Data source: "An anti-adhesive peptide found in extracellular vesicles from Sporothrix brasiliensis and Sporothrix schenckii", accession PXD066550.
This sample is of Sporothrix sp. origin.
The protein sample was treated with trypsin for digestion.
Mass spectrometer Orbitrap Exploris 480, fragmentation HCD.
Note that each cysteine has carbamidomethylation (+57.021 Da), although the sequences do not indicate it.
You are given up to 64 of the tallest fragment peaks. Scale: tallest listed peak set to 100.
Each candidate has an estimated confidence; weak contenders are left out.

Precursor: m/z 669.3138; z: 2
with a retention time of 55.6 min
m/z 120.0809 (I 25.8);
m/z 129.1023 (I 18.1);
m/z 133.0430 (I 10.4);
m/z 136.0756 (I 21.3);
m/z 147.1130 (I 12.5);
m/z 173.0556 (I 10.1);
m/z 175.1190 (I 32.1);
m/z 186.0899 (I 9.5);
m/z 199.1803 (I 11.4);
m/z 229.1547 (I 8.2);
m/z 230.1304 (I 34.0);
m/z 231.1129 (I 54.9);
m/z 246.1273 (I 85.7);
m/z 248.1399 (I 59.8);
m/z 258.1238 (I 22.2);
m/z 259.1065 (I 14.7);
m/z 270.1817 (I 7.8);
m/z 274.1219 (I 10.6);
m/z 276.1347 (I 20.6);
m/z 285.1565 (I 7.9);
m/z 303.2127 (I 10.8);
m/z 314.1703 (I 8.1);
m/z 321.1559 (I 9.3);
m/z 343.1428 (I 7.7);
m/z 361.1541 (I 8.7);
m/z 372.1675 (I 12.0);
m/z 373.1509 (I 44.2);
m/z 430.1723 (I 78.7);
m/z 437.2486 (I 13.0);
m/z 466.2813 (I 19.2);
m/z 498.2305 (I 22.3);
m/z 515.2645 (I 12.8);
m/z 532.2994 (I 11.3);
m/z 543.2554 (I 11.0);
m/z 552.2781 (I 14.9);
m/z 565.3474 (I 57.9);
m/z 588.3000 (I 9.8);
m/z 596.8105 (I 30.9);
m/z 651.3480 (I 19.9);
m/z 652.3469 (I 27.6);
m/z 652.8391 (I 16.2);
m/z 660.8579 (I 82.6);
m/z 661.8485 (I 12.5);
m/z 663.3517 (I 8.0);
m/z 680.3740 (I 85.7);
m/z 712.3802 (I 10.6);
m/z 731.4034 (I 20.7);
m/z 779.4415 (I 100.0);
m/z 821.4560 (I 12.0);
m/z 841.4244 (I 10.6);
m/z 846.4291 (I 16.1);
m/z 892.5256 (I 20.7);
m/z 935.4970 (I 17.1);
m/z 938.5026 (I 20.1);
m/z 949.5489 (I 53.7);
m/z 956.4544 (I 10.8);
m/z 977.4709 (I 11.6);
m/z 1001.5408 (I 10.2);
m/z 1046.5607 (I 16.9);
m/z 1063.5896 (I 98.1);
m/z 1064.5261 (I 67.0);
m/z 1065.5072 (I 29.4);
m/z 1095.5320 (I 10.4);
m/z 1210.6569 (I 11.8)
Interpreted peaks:
175.1190,y1
731.4034,y7
846.4291,y8
977.4709,y9
274.1219,b2
361.1541,b3
343.1428,b3-H2O
133.0430,a1
246.1273,a2
Match: CISMDGTEGLVR - likely
Observed mass: 1336.613 Da